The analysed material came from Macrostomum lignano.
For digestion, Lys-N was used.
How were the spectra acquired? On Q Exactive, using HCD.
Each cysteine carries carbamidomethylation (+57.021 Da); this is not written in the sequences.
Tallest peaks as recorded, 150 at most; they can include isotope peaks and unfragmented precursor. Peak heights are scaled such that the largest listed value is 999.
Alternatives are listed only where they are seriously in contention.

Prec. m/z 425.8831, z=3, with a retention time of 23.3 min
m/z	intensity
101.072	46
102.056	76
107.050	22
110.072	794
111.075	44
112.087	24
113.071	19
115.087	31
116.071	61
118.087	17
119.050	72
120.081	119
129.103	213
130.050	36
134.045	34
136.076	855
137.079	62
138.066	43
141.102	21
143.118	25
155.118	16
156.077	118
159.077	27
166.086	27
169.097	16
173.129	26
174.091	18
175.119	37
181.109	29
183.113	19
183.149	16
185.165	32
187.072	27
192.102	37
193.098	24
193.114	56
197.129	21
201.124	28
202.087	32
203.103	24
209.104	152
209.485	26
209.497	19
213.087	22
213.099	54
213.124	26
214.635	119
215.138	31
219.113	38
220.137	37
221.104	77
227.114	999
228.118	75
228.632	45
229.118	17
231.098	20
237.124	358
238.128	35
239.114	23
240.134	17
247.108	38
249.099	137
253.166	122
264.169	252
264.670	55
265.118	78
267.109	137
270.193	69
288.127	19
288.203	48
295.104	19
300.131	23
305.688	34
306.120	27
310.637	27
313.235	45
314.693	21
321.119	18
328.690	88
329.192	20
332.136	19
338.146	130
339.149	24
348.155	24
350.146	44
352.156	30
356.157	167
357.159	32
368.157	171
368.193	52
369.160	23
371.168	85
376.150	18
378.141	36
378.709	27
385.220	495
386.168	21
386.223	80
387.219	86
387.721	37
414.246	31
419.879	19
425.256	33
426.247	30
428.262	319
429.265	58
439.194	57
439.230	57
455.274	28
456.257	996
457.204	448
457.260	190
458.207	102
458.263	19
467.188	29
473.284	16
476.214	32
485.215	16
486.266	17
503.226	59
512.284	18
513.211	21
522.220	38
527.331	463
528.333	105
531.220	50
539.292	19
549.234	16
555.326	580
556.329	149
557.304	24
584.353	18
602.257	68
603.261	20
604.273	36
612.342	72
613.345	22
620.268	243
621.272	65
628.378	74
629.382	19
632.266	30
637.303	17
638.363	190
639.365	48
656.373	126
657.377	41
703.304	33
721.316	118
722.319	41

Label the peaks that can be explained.
mz,ion
227.114,y2
456.257,b4
136.076,imm Y
110.072,imm H
555.326,b5
385.220,b3
527.331,a5
457.204,y4
237.124,int TY-CO
428.262,a4
620.268,y5
457.260,b4 13C
638.363,b6-H2O
368.157,int TEH
356.157,y3
209.104,y2-H2O
556.329,b5 13C
249.099,int EH-H2O
267.109,int EH
338.146,y3-H2O
656.373,b6
253.166,b2-NH3
721.316,y6
528.333,a5 13C
458.207,y4 13C
328.690,b6^2
386.223,b3 13C
265.118,int TY
102.056,imm E
228.118,y2 13C
628.378,a6
270.193,b2
602.257,y5-H2O
621.272,y5 13C
137.079,imm Y 13C
429.265,a4 13C
439.194,y4-H2O
439.230,b4-NH3
193.114,b3^2
368.193,b3-NH3
531.220,int YTEH
639.365,b6-H2O 13C
228.632,b4^2
111.075,imm H 13C
350.146,int TEH-H2O
657.377,b6 13C
722.319,y6 13C
247.108,int TY-H2O
238.128,int TY-CO 13C
703.304,y6-H2O
357.159,y3 13C
352.156,y6-H2O^2
201.124,int VT
159.077,int DA-CO
310.637,y5^2
187.072,int DA
173.129,int VT-CO
112.087,imm R-NH3
339.149,y3-H2O 13C
203.103,int TE-CO
369.160,int TEH 13C
239.114,int EH-CO
213.087,int TE-H2O
603.261,y5-H2O 13C
329.192,b6^2 13C
231.098,int TE
629.382,a6 13C
183.113,int VT-H2O
419.879,precursor-H2O^3
458.263,b4 13C2
229.118,y2 13C2

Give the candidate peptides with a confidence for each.
1. IRDAVTYTEHA (confidence 0.99)

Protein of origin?
Histone H4 (A0A1I8JLE2), residues 60 to 70; number of other genes with the same peptide: 2.

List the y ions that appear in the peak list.
y2, y3, y4, y5 and y6.